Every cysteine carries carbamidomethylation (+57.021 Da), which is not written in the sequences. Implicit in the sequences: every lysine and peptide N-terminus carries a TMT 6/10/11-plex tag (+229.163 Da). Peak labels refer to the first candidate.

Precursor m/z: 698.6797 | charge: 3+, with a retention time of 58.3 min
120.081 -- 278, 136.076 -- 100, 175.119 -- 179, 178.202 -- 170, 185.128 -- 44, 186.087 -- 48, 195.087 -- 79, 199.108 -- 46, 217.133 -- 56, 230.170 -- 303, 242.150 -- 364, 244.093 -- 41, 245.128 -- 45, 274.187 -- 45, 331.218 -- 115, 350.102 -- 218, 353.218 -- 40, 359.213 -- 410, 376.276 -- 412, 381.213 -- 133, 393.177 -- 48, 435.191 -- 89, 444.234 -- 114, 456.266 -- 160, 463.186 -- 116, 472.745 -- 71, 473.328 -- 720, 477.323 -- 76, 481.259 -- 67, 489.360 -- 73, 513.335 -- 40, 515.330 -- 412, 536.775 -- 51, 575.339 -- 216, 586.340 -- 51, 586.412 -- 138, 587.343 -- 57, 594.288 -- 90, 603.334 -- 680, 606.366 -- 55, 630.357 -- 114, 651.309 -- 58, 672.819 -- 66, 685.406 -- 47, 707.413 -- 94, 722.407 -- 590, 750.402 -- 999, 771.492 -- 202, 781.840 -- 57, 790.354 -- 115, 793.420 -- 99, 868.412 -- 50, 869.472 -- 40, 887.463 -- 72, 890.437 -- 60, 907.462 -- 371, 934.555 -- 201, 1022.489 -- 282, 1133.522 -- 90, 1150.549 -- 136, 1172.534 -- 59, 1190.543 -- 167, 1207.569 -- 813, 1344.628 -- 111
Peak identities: 750.402 -> b4, 1207.569 -> y10, 603.334 -> b3, 722.407 -> a4, 515.330 -> y4, 359.213 -> b1, 907.462 -> y7, 242.150 -> QL internal, 230.170 -> whole tag, 1022.489 -> y8, 120.081 -> F immonium, 575.339 -> a3, 175.119 -> y1, 1190.543 -> y10-17, 456.266 -> b2, 1150.549 -> y9, 331.218 -> a1, 790.354 -> b11^2, 630.357 -> y5, 444.234 -> b5^2, 1344.628 -> y11, 136.076 -> Y immonium, 793.420 -> y6, 594.288 -> b8^2, 1133.522 -> y9-17, 195.087 -> HG internal, 887.463 -> b5, 472.745 -> b6^2, 672.819 -> y11^2, 890.437 -> y7-17, 651.309 -> b9^2, 781.840 -> b11-17^2, 217.133 -> PF-28 internal, 536.775 -> b7^2, 868.412 -> y14^2, 186.087 -> GQ internal, 245.128 -> PF internal, 274.187 -> y2, 244.093 -> QD internal
Top hit: EPFFHGQDNYDQLVR
How sure: near certain
Mods: only the fixed ones
Elemental formula: C92[13C]4H137N24[15N]O28
Calculated monoisotopic mass: 2093.0169 Da
Share of listed intensity explained: 71%
Cleavages seen: 13 of 14
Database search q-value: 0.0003
Source protein: Casein kinase II subunit alpha' (Csnk2a2, O54833)
Residues: 231-245
Species: Mus musculus
Precursor neutral mass: 2093.017 Da
Order taken from the database: Q12-L13

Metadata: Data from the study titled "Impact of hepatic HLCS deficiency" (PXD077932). The sample was taken from Mus musculus. Study of how liver-specific loss of the biotin ligase Hlcs, which removes all biotin-dependent carboxylation, changes the liver proteome. Livers of 24 h fasted Hlcs floxed mice injected with eGFP (control) or iCre virus were pooled in one TMT 10-plex set and fractionated into 24 fractions. Recorded for this sample: run type: fraction series; material: liver; genotype: Hlcs floxed; time: 24 h fasted; tmt mix: eGFP-injected control and iCre-injected Hlcs liver knockout; fraction: 15. For digestion, trypsin was used. MS instrument: Orbitrap Fusion Lumos | fragmentation: HCD.